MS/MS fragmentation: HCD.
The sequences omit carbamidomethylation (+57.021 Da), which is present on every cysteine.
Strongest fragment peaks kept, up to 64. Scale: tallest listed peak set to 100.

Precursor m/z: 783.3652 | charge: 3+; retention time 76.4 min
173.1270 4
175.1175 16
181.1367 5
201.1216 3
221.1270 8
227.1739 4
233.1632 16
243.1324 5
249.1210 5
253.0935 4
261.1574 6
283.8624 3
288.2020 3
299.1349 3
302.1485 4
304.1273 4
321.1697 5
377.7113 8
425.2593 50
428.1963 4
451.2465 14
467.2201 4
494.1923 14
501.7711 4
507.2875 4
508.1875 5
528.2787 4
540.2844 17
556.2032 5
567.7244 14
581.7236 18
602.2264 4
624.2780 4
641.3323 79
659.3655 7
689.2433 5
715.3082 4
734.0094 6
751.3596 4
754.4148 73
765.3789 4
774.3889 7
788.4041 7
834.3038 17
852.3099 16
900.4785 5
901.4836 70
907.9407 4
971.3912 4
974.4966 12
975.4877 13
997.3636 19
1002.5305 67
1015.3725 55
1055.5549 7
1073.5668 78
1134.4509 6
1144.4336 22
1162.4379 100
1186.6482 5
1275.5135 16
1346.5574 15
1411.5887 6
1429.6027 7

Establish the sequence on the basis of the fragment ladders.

The neutral mass is 2347.074 Da for the 3+ precursor at m/z 783.3652.

The y ions, taken from the C-terminus, build up from water plus a proton (19.018):
y1 175.1175: +156.0997 = R
y2 288.2020: +113.0845 = L/I
y3 425.2593: +137.0573 = H
y4 540.2844: +115.0251 = D
y5 641.3323: +101.0479 = T
y6 754.4148: +113.0825 = L/I
y7 901.4836: +147.0688 = F
y8 1002.5305: +101.0469 = T
y9 1073.5668: +71.0363 = A
y10 1186.6482: +113.0814 = L/I
Delta (MH+ - last y): 1161.43 = an unassigned stretch

b series from the N-terminal end, starting value H+ (1.007):
b 689.2433: +688.2360 = an unassigned stretch
b 852.3099: +163.0666 = Y
b 1015.3725: +163.0626 = Y
b 1162.4379: +147.0654 = F
b 1275.5135: +113.0756 = L/I
b 1346.5574: +71.0439 = A

These singly charged ions give only part of the sequence: (688.2360 Da)YYFLATFLTDHLR. Mass does not tell L from I, so L stands for either.

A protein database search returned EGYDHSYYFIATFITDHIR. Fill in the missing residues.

- EGYDHS: calculated 688.245, observed 688.2360
The whole peptide comes to 2347.091 Da, against 2347.074 measured.

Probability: 90%
Annotation: 175.1175 (y1+), 221.1270 (TF-CO internal), 233.1632 (FI-CO internal), 249.1210 (TF internal), 253.0935 (DH internal), 261.1574 (FI internal), 288.2020 (y2+), 321.1697 (y5++), 377.7113 (y6++), 425.2593 (y3+), 451.2465 (y7++), 467.2201 (ITDH internal), 501.7711 (y8++), 508.1875 (b8++), 528.2787 (y9-H2O++), 540.2844 (y4+), 581.7236 (b9++), 641.3323 (y5+), 689.2433 (b6+), 715.3082 (b12-H2O++), 754.4148 (y6+), 834.3038 (b7-H2O+), 852.3099 (b7+), 901.4836 (y7+), 997.3636 (b8-H2O+), 1002.5305 (y8+), 1015.3725 (b8+), 1055.5549 (y9-H2O+), 1073.5668 (y9+), 1134.4509 (a9+), 1144.4336 (b9-H2O+), 1162.4379 (b9+), 1186.6482 (y10+), 1275.5135 (b10+), 1346.5574 (b11+), 1429.6027 (b12-H2O+)